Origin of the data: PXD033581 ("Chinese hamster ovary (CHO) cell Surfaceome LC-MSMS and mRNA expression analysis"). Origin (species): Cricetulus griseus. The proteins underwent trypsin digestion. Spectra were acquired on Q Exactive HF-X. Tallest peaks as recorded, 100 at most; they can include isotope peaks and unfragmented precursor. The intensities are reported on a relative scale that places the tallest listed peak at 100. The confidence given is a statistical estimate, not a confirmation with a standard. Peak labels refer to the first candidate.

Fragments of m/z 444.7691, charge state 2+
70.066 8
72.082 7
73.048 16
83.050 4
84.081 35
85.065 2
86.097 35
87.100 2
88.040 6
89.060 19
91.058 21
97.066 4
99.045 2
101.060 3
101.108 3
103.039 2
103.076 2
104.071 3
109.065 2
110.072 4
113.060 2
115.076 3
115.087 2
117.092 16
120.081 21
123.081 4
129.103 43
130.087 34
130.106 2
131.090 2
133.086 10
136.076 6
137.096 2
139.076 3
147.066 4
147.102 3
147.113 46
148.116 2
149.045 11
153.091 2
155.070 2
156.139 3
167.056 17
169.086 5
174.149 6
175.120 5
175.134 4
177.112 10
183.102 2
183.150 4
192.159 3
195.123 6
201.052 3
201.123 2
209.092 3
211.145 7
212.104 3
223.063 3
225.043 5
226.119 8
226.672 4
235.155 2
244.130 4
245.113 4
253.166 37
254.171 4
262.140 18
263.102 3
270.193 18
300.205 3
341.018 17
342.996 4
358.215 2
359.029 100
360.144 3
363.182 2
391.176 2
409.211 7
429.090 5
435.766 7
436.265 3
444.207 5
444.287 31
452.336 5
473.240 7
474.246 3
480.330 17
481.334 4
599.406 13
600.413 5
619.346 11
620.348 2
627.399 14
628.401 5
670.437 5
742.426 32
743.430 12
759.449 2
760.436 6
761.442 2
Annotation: 70.066 (P immonium), 84.081 (K-NH3 immonium), 86.097 (L/I immonium), 87.100 (L/I immonium 13C), 101.108 (K immonium), 120.081 (F immonium), 129.103 (y1-H2O), 130.087 (y1-NH3), 130.106 (y1-H2O 13C), 131.090 (y1-NH3 13C), 147.113 (y1), 148.116 (y1 13C), 244.130 (y2-H2O), 245.113 (y2-NH3), 253.166 (b2-NH3), 254.171 (b2-NH3 13C), 262.140 (y2), 270.193 (b2), 358.215 (internal PLF), 409.211 (y3), 435.766 (precursor-H2O++), 436.265 (precursor-H2O++ 13C), 452.336 (a4), 473.240 (internal PLFN[Deamidated]), 474.246 (internal PLFN[Deamidated] 13C), 480.330 (b4), 481.334 (b4 13C), 599.406 (a5), 600.413 (a5 13C), 619.346 (y5), 620.348 (y5 13C), 627.399 (b5), 628.401 (b5 13C), 742.426 (b6), 743.430 (b6 13C)
Likeliest peptide: LRPLFN[Deamidated]K (0.99)
Mods: deamidation on N6 | Molecular formula: C42H69N11O10 | Theoretical neutral mass: 887.5229 Da | Bonds covered: 4 of 6 | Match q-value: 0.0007 | Precursor neutral mass: 887.524 Da | Order not fixed by the main ion series: L1-R2, P3-L4